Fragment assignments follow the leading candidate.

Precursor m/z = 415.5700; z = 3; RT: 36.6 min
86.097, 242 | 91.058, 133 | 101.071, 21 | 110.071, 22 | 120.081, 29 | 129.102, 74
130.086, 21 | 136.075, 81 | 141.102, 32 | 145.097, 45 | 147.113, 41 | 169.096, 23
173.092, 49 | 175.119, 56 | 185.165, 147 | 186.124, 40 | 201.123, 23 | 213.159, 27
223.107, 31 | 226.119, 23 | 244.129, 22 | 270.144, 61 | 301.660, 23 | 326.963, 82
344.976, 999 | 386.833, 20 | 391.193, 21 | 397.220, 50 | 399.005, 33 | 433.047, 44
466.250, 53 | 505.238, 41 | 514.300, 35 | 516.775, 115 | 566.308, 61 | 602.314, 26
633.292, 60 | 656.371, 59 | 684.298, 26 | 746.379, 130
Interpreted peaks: 175.119 y1+ +R, 391.193 y3+ +SE, 505.238 y4+ +N, 633.292 y5+ +Q, 746.379 y6+ +L, 466.250 y7++ +K(+57.02), 516.775 y8++ +T, 566.308 y9++ +V, 213.159 b2+ +LV, 185.165 a2+, 86.097 imm(L/I), 101.071 imm(Q)
Candidate: LVTK(+57.02)LQNSER
Confidence in the match: very likely, 90%
Molecular formula: C52H93N17O18 | Error: -0.2 ppm | Share of listed intensity explained: 31% | Bond coverage: 8 of 9 | Taxon: Homo sapiens | Neutral mass: 1243.688 Da | Residues whose order the peaks leave open: S8-E9

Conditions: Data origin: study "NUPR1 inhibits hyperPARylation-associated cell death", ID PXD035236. Species: Homo sapiens. Sample conditions: strain: MiaPaCa-2; material: cell lysate immunoprecipitate; genotype: GFP-NUPR1 overexpression; treatment: glucose starvation; time: 24 h; extract: anti-GFP immunoprecipitation (GFP-Trap). Digested with trypsin. The instrument in this experiment was Q Exactive Plus; ions were fragmented by HCD.